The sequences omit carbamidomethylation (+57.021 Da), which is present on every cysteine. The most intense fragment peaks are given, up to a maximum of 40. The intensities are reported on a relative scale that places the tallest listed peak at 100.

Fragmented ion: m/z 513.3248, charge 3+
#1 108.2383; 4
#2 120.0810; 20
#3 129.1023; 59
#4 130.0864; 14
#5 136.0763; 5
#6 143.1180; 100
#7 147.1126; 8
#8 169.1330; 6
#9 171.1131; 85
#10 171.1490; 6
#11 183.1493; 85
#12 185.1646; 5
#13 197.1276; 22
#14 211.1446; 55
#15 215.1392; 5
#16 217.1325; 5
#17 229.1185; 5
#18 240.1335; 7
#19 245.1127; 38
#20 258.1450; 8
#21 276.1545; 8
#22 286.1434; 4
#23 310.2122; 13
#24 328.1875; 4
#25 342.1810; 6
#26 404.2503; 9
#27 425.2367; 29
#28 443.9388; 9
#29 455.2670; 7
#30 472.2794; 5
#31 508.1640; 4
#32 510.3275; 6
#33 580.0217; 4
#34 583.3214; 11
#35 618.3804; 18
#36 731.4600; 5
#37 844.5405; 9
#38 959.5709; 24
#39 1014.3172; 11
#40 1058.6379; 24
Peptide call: AVVPLVDILTLKEK
Estimated confidence: 99%
Alternatives: none
Mass error: +2.3 ppm
Explained intensity: 79%
Bonds covered: 9 of 13
Neutral mass: 1536.953 Da
Peak identities: 147.1126 y1 | 276.1545 y2 | 404.2503 y3 | 618.3804 y5 | 731.4600 y6 | 844.5405 y7 | 959.5709 y8 | 1058.6379 y9 | 171.1131 b2 | 129.1023 y1-H2O | 130.0864 y1-NH3 | 258.1450 y2-H2O | 143.1180 a2 | 169.1330 int(VP-CO) | 183.1493 int(PL-CO) | 197.1276 int(VP) | 211.1446 int(PL) | 215.1392 int(LT) | 229.1185 int(DI) | 310.2122 int(VPL) | 328.1875 int(LVD) | 425.2367 int(PLVD)

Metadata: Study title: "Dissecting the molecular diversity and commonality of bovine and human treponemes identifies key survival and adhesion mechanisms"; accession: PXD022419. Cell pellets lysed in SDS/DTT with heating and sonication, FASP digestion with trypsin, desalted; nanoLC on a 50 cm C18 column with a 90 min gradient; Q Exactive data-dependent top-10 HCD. Proteolytic enzyme: trypsin. MS instrument: Q Exactive.